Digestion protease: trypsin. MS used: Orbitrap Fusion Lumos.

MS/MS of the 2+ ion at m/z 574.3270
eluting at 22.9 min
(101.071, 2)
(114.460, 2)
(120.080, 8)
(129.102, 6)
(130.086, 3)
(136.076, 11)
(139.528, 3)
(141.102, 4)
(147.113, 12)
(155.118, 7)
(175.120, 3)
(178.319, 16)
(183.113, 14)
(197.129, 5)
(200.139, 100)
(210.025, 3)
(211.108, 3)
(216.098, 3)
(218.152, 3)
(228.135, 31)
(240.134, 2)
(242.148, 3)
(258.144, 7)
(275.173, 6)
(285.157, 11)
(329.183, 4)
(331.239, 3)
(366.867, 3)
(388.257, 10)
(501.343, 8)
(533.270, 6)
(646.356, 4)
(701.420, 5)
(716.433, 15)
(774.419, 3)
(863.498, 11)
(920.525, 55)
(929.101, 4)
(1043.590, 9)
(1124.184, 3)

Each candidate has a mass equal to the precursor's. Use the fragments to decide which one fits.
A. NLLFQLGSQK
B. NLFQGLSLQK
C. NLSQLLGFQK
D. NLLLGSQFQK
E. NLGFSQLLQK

NLGFSQLLQK, choice E. The counts of b and y ions that match are 4 for A, 5 for B, 4 for C, 4 for D and 9 for E.

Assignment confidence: confident, 99%
Fragment assignments:
- 101.071: immonium Q
- 120.080: immonium F
- 129.102: y1-H2O
- 130.086: y1-NH3
- 147.113: y1
- 200.139: a2
- 211.108: b2-NH3
- 216.098: int SQ
- 228.135: b2
- 258.144: y2-NH3
- 275.173: y2
- 285.157: b3
- 329.183: int SQL
- 388.257: y3
- 501.343: y4
- 716.433: y6
- 863.498: y7
- 920.525: y8